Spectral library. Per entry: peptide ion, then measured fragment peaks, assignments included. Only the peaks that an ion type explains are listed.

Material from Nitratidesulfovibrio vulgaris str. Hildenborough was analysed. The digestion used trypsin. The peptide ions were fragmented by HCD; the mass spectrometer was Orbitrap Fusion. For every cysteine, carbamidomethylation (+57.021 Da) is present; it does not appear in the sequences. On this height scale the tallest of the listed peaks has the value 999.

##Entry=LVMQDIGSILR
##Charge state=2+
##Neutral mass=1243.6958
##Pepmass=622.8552
peak_mz      rel_int      annotation
--------------------------------------
1131.62      79           y10
1032.56      999          y9
901.52       588          y8
884.49       92           y8-NH3
773.45       733          y7
658.43       471          y6
545.34       527          y5
488.32       77           y4
375.13       115          MQD internal
260.11       85           MQ internal
213.16       508          b2
185.17       692          a2
175.12       61           y1
104.05       131          imm M
Confidence: 99%

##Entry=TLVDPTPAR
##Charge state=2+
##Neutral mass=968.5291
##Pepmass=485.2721
peak_mz      rel_int      annotation
--------------------------------------
755.41       189          y7
656.34       208          y6
541.31       999          y5
523.30       79           y5-H2O
444.26       20           y4
343.21       65           y3
271.16       80           y5(2+)
215.14       352          b2
215.10       20           VD internal
187.14       691          a2
175.12       70           y1
Confidence: 99%

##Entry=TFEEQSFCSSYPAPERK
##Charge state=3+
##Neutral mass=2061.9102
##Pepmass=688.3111
peak_mz      rel_int      annotation
--------------------------------------
1194.56      146          y10
1034.53      167          y9
947.50       118          y8
907.91       143          y15(2+)
860.47       107          y7
770.36       99           y13-NH3(2+)
697.40       937          y6
600.35       69           y5
529.31       327          y4
378.17       87           b3
349.20       102          y6(2+)
277.12       78           FE internal
249.12       201          b2
221.13       999          a2
136.08       285          imm Y
120.08       252          imm F
Confidence: 99%